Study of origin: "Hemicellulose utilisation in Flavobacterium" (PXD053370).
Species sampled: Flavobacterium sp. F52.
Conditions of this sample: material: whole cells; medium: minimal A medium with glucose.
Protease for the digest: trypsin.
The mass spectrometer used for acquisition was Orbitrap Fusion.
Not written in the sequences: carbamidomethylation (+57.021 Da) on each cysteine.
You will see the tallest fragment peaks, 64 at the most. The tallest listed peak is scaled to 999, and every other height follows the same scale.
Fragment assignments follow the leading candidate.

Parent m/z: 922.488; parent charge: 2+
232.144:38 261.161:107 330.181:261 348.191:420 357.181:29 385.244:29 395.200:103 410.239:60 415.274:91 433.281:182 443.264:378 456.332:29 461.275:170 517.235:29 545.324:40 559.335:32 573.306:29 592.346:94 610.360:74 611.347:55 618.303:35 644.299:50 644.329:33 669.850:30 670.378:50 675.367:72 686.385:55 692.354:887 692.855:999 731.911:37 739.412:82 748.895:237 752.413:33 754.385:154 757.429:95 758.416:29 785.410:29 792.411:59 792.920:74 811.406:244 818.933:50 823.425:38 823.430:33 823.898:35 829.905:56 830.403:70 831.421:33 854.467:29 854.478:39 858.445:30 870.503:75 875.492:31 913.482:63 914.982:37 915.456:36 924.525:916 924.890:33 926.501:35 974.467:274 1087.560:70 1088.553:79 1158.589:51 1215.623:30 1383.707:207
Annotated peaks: y2 (232.144) | y3 (395.200) | y6 (754.385) | y7 (811.406) | y8 (974.467) | y9 (1087.560) | y10 (1158.589) | y11 (1215.623) | y13 (1383.707) | y13^2+ (692.354) | y14^2+ (748.895) | y15^2+ (792.411) | b2 (261.161) | b3 (348.191) | b4 (461.275) | b7 (686.385) | b8 (757.429) | b9 (870.503) | b3-H2O (330.181) | b4-H2O (443.264) | b6-H2O (611.347) | b8-H2O (739.412) | a4 (433.281) | p-H2O^2+ (913.482) | int PAGAI (410.239) | y13^2+ 13C (692.855) | y15^2+ 13C (792.920)
Candidate sequences: {"LFSLPAGAIYGPYVYGR": 0.99}
Modified residues: none; Chemical formula: C90H130N20O22; Calculated mass: 1842.9669 Da; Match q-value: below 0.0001